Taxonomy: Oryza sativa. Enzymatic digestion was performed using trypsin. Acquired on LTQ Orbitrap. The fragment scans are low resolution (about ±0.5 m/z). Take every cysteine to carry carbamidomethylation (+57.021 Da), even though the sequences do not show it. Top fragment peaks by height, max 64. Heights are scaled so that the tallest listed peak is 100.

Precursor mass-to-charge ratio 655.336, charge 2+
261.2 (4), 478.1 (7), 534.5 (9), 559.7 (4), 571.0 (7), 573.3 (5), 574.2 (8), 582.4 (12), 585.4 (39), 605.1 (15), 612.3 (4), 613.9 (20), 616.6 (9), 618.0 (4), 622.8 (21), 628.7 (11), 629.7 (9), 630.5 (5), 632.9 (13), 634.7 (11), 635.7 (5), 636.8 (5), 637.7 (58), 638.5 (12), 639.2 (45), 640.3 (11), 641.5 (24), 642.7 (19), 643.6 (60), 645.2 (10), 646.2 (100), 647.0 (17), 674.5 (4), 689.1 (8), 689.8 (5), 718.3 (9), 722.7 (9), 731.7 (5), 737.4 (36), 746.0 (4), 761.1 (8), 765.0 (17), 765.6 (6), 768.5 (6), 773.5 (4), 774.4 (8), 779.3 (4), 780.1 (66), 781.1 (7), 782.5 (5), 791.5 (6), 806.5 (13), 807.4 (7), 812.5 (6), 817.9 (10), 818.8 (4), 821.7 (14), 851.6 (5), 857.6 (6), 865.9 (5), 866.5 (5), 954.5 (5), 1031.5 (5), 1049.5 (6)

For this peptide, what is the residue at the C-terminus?
Lysine, symbol K.

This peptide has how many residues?
10 residues.

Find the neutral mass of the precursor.
A neutral mass of 1308.657 Da follows from (m/z − 1.00728) × 2.

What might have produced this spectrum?
- ELLYQHQHNK - 98%

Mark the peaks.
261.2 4 y2
478.1 7 ?
534.5 9 y8++
559.7 4 ?
571.0 7 ?
573.3 5 ?
574.2 8 ?
582.4 12 ?
585.4 39 ?
605.1 15 ?
612.3 4 ?
613.9 20 ?
616.6 9 ?
618.0 4 ?
622.8 21 ?
628.7 11 ?
629.7 9 ?
630.5 5 ?
632.9 13 ?
634.7 11 ?
635.7 5 ?
636.8 5 ?
637.7 58 ?
638.5 12 ?
639.2 45 ?
640.3 11 ?
641.5 24 ?
642.7 19 ?
643.6 60 ?
645.2 10 ?
646.2 100 precursor-H2O++
647.0 17 ?
674.5 4 ?
689.1 8 ?
689.8 5 ?
718.3 9 ?
722.7 9 ?
731.7 5 ?
737.4 36 ?
746.0 4 ?
761.1 8 ?
765.0 17 ?
765.6 6 ?
768.5 6 ?
773.5 4 ?
774.4 8 y6-NH3
779.3 4 ?
780.1 66 ?
781.1 7 ?
782.5 5 ?
791.5 6 y6
806.5 13 ?
807.4 7 ?
812.5 6 ?
817.9 10 ?
818.8 4 ?
821.7 14 ?
851.6 5 ?
857.6 6 ?
865.9 5 ?
866.5 5 ?
954.5 5 y7
1031.5 5 b8-H2O
1049.5 6 b8